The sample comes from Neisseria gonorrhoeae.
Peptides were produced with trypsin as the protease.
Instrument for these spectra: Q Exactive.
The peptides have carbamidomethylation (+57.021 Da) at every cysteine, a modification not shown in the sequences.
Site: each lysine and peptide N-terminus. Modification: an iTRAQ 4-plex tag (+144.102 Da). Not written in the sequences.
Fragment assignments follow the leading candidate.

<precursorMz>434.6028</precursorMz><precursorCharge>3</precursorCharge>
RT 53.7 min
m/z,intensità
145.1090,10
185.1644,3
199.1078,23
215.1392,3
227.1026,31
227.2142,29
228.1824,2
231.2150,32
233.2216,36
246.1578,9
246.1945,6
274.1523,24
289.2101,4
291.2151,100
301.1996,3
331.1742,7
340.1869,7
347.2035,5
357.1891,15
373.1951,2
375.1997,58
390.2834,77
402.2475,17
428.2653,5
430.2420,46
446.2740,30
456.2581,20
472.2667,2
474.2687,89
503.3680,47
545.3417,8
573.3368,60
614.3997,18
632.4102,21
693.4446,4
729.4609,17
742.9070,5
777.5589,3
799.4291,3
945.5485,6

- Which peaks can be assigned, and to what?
  291.22 -> y1 +K, 390.28 -> y2 +V, 503.37 -> y3 +L, 632.41 -> y4 +E, 729.46 -> y5 +P, 274.15 -> b1 +E, 375.20 -> b2 +T, 474.27 -> b3 +V, 573.34 -> b4 +V, 799.43 -> b6 +PE, 614.40 -> y4-H2O, 357.19 -> b2-H2O, 456.26 -> b3-H2O, 246.16 -> a1, 347.20 -> a2, 446.27 -> a3, 545.34 -> a4, 199.11 -> internal PE-CO, 227.10 -> internal PE, 340.19 -> internal PEL, 145.11 -> tag ion

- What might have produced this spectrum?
  - ETVVPELVK	99%

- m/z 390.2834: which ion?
  At m/z 390.2834: y2, corresponding to the last 2 residues (VK), charge 1+.

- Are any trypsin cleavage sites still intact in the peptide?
  Zero.